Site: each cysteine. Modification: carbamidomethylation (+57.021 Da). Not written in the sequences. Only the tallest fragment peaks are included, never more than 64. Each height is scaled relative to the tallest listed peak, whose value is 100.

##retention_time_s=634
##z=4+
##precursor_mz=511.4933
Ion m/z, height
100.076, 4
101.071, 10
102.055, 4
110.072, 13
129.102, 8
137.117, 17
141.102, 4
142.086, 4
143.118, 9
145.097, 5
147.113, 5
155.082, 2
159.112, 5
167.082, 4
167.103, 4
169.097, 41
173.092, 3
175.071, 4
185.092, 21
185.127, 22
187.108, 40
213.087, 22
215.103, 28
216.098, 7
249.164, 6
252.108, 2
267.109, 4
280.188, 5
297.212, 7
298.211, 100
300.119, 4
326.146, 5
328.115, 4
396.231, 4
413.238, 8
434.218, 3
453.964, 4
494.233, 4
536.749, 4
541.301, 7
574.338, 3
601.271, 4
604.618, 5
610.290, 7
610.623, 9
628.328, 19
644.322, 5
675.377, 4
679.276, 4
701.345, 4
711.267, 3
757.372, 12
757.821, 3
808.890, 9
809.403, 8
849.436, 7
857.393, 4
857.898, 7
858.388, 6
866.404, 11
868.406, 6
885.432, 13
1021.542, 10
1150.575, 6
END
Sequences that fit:
  VDPDSQNHEK[Label:13C(6)15N(2)]QESQDLR[Label:13C(6)15N(4)] (prob. 99%)
Molecular formula: C69[13C]12H129N21[15N]6O34; Precursor error: +1.0 ppm; Bonds covered: 14 of 16; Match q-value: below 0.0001; Protein: Isoform 4 of Nucleolar and spindle-associated protein 1 (NUSAP1, Q9BXS6-4); Taxon: Homo sapiens; Observed mass: 2041.944 Da
Explained peaks: 101.071: immonium Q, 102.055: immonium E, 110.072: immonium H, 185.092: int(DP-CO), 185.127: y1+, 187.108: a2+, 213.087: int(DP), 215.103: b2+, 216.098: int(SQ), 252.108: int(NH), 267.109: int(HE), 298.211: y2+, 300.119: int(PDS), 328.115: int(DPD), 413.238: y3+, 434.218: y7-H2O++, 541.301: y4+, 610.290: y15+++, 610.623: y15+++ 13C, 628.328: y5+, 644.322: y10++, 679.276: int(PDSQNH), 701.345: y11++, 757.372: y6+, 808.890: y13++, 857.393: y14-H2O++, 857.898: y14-NH3++, 866.404: y14++, 868.406: y7-NH3+, 885.432: y7+, 1021.542: y8+, 1150.575: y9+

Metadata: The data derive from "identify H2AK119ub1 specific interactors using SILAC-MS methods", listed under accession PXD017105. Sample origin: Homo sapiens. Sample conditions: strain: HEK293T; material: nuclear extract pull-down; extract: mononucleosome pull-down, in-gel digest; bait: H2AK119ub1 mononucleosome and unmodified H2A mononucleosome mixed. The proteins underwent trypsin digestion. For these measurements the instrument was Q Exactive and fragmentation was done by HCD.